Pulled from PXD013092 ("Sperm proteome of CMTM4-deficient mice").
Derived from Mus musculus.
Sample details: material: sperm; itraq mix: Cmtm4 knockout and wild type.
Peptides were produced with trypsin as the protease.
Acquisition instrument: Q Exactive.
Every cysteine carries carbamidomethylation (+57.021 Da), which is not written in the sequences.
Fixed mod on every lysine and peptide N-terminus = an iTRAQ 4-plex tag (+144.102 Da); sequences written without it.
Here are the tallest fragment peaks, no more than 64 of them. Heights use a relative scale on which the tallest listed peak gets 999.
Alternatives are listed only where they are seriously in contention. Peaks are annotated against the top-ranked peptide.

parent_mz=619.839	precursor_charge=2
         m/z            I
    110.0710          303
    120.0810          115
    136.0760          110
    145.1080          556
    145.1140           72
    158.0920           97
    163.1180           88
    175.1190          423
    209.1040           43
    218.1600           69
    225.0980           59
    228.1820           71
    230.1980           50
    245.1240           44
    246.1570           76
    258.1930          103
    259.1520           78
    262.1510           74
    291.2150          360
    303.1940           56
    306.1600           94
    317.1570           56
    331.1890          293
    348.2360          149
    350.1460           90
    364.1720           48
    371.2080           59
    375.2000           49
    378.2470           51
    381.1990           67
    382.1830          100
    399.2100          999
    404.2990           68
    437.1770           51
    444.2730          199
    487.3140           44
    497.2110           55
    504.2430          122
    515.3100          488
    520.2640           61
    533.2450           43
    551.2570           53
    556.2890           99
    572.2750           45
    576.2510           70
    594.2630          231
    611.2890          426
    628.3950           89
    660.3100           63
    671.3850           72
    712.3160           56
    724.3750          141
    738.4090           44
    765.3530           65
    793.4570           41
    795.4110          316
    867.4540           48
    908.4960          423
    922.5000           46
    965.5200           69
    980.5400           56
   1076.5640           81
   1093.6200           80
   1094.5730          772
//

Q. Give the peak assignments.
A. 175.1190 is y1+; 262.1510 is y2+; 399.2100 is y3+; 611.2890 is y5+; 724.3750 is y6+; 795.4110 is y7+; 908.4960 is y8+; 331.1890 is b1+; 444.2730 is b2+; 515.3100 is b3+; 628.3950 is b4+; 158.0920 is y1-NH3+; 245.1240 is y2-NH3+; 381.1990 is y3-H2O+; 382.1830 is y3-NH3+; 497.2110 is y4-NH3+; 594.2630 is y5-NH3+; 303.1940 is a1+; 487.3140 is a3+; 225.0980 is int HS; 350.1460 is int PDH; 437.1770 is int PDHS; 110.0710 is H immonium; 145.1080 is intact tag

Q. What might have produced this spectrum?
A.
  WLAIPDHSR [99%]

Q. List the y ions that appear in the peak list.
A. y1, y2, y3, y5, y6, y7 and y8.

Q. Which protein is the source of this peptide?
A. Enoyl-CoA delta isomerase 1, mitochondrial (Eci1, P42125), residues 230 to 238.

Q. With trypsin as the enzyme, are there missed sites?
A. None present.